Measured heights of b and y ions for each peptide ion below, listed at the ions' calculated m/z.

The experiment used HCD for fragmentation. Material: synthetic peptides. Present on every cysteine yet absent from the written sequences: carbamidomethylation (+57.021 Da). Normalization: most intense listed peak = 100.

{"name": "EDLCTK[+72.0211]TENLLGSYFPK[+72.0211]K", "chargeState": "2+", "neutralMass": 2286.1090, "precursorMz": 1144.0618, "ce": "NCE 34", "peakList": {"147.113": [4, "y1"],"245.077": [16, "b2"],"347.229": [16, "y2"],"358.161": [5, "b3"],"444.282": [100, "y3"],"591.350": [25, "y4"],"754.413": [4, "y5"],"898.467": [17, "y7"],"1011.551": [11, "y8"],"1124.635": [3, "y9"],"1238.678": [4, "y10"],"1367.721": [2, "y11"],"1468.768": [6, "y12"],"1668.884": [2, "y13"]}}

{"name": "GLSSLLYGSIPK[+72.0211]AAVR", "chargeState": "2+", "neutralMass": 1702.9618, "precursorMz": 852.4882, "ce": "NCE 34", "peakList": {"171.113": [14, "b2"],"175.119": [22, "y1"],"258.145": [10, "b3"],"274.187": [2, "y2"],"345.177": [8, "b4"],"345.224": [6, "y3"],"416.262": [7, "y4"],"458.261": [13, "b5"],"571.345": [2, "b6"],"616.378": [2, "y5"],"713.430": [65, "y6"],"826.515": [14, "y7"],"913.547": [20, "y8"],"970.568": [94, "y9"],"1133.631": [100, "y10"],"1246.715": [47, "y11"],"1359.799": [6, "y12"],"1446.832": [2, "y13"]}}

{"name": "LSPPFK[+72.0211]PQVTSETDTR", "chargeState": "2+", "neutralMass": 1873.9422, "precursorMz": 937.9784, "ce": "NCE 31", "peakList": {"175.119": [7, "y1"],"201.123": [3, "b2"],"276.167": [32, "y2"],"298.176": [1, "b3"],"391.194": [1, "y3"],"518.749": [1, "y9 2+"],"542.297": [22, "b5"],"567.275": [1, "y10 2+"],"667.333": [3, "y11 2+"],"692.361": [1, "b12 2+"],"708.316": [3, "y6"],"742.413": [5, "b6"],"789.394": [4, "y13 2+"],"809.364": [5, "y7"],"837.920": [100, "y14 2+"],"881.436": [1, "y15 2+"],"908.432": [2, "y8"],"967.525": [1, "b8"],"1036.491": [1, "y9"],"1133.543": [44, "y10"],"1333.659": [3, "y11"],"1480.728": [2, "y12"],"1577.781": [2, "y13"]}}

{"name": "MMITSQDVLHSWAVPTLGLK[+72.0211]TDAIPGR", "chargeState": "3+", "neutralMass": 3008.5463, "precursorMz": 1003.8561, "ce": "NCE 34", "peakList": {"175.119": [15, "y1"],"232.140": [4, "y2"],"263.088": [31, "b2"],"329.193": [100, "y3"],"376.172": [7, "b3"],"442.277": [9, "y4"],"477.220": [4, "b4"],"513.314": [32, "y5"],"606.851": [2, "y11 2+"],"628.341": [13, "y6"],"705.901": [8, "y13 2+"],"729.389": [31, "y7"],"807.338": [3, "b7"],"906.406": [3, "b8"],"929.505": [25, "y8"],"1019.490": [4, "b9"],"1042.589": [10, "y9"],"1099.611": [44, "y10"],"1156.549": [8, "b10"],"1212.695": [10, "y11"],"1243.581": [10, "b11"],"1313.742": [8, "y12"],"1410.795": [64, "y13"],"1429.660": [6, "b12"],"1500.697": [19, "b13"],"1509.864": [5, "y14"],"1580.901": [2, "y15"],"1599.766": [21, "b14"]}}

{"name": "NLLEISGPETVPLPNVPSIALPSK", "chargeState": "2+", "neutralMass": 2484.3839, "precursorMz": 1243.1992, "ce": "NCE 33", "peakList": {"147.113": [10, "y1"],"228.134": [74, "b2"],"234.145": [16, "y2"],"331.198": [97, "y3"],"341.218": [88, "b3"],"444.282": [21, "y4"],"470.261": [73, "b4"],"515.319": [19, "y5"],"583.345": [11, "b5"],"618.372": [3, "y12 2+"],"628.403": [6, "y6"],"670.377": [5, "b6"],"715.435": [2, "y7"],"716.432": [1, "y14 2+"],"727.398": [3, "b7"],"812.488": [100, "y8"],"824.451": [1, "b8"],"911.556": [12, "y9"],"953.494": [2, "b9"],"1025.599": [3, "y10"],"1054.542": [2, "b10"],"1122.652": [66, "y11"],"1153.610": [2, "b11"],"1235.736": [4, "y12"],"1332.789": [75, "y13"],"1431.857": [6, "y14"],"1532.905": [2, "y15"],"1759.000": [5, "y17"],"1816.021": [4, "y18"],"1903.053": [3, "y19"]}}

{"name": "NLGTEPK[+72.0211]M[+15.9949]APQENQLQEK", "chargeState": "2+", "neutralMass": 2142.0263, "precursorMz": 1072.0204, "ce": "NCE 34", "peakList": {"147.113": [12, "y1"],"228.134": [51, "b2"],"285.156": [17, "b3"],"404.214": [13, "y3"],"759.400": [17, "y6"],"814.901": [18, "y13 2+"],"888.442": [15, "y7"],"1113.553": [100, "y9"],"1184.591": [36, "y10"],"1628.795": [16, "y13"]}}

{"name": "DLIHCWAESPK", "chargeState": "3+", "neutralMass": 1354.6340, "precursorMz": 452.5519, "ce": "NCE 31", "peakList": {"147.113": [49, "y1"],"166.102": [2, "y3 2+"],"229.118": [35, "b2"],"244.166": [42, "y2"],"331.198": [42, "y3"],"342.202": [1, "b3"],"439.197": [4, "y7 2+"],"460.240": [32, "y4"],"479.261": [4, "b4"],"507.727": [100, "y8 2+"],"531.277": [32, "y5"],"564.269": [50, "y9 2+"],"605.271": [1, "b10 2+"],"620.811": [1, "y10 2+"],"639.292": [6, "b5"],"717.357": [7, "y6"],"877.387": [75, "y7"],"896.408": [1, "b7"],"1014.446": [5, "y8"]}}

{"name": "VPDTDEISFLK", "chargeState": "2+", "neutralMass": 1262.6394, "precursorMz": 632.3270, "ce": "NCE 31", "peakList": {"147.113": [54, "y1"],"197.128": [14, "b2"],"260.197": [28, "y2"],"312.155": [4, "b3"],"407.265": [5, "y3"],"413.203": [4, "b4"],"426.229": [1, "y7 2+"],"494.297": [18, "y4"],"528.230": [4, "b5"],"582.793": [100, "y10 2+"],"607.381": [6, "y5"],"736.424": [11, "y6"],"770.357": [1, "b7"],"851.451": [11, "y7"],"857.389": [1, "b8"],"952.499": [30, "y8"],"1067.526": [46, "y9"],"1117.541": [1, "b10"],"1164.578": [17, "y10"]}}

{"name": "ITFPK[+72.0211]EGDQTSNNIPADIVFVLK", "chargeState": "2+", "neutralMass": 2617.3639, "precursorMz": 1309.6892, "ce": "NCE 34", "peakList": {"147.113": [16, "y1"],"215.139": [12, "b2"],"260.197": [28, "y2"],"359.265": [9, "y3"],"506.334": [30, "y4"],"605.402": [18, "y5"],"718.486": [19, "y6"],"833.513": [9, "y7"],"1001.603": [100, "y9"],"1114.687": [8, "y10"],"1129.089": [9, "y20 2+"],"1429.805": [12, "y13"]}}

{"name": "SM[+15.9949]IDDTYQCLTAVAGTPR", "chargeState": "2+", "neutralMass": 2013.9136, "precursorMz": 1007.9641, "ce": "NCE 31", "peakList": {"175.119": [100, "y1"],"235.075": [86, "b2"],"272.172": [49, "y2"],"348.159": [29, "b3"],"373.219": [11, "y3"],"430.241": [22, "y4"],"463.186": [11, "b4"],"501.278": [69, "y5"],"578.213": [13, "b5"],"600.346": [27, "y6"],"671.383": [17, "y7"],"679.260": [14, "b6"],"772.431": [38, "y8"],"776.875": [9, "y14 2+"],"842.324": [11, "b7"],"885.515": [24, "y9"],"970.382": [3, "b8"],"1045.546": [5, "y10"],"1336.668": [3, "y12"],"1437.715": [18, "y13"],"1840.809": [1, "b17"]}}

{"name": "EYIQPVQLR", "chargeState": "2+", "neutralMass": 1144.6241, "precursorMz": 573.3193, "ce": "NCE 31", "peakList": {"175.119": [16, "y1"],"258.169": [1, "y4 2+"],"288.203": [5, "y2"],"293.113": [37, "b2"],"306.695": [10, "y5 2+"],"406.197": [12, "b3"],"416.262": [5, "y3"],"427.266": [2, "y7 2+"],"515.330": [4, "y4"],"534.256": [3, "b4"],"612.383": [100, "y5"],"730.377": [1, "b6"],"740.441": [40, "y6"],"853.525": [21, "y7"],"1016.589": [1, "y8"]}}

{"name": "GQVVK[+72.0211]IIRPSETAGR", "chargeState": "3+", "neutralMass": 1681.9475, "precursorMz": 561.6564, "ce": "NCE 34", "peakList": {"175.119": [10, "y1"],"186.087": [58, "b2"],"232.140": [1, "y2"],"285.156": [17, "b3"],"303.178": [1, "y3"],"359.180": [1, "y7 2+"],"384.224": [1, "b4"],"404.225": [5, "y4"],"437.230": [11, "y8 2+"],"493.773": [18, "y9 2+"],"533.268": [2, "y5"],"550.315": [32, "y10 2+"],"584.340": [1, "b5"],"620.300": [1, "y6"],"650.373": [74, "y11 2+"],"690.896": [1, "b12 2+"],"699.907": [100, "y12 2+"],"717.353": [20, "y7"],"726.414": [1, "b13 2+"],"749.441": [87, "y13 2+"],"754.925": [1, "b14 2+"]}}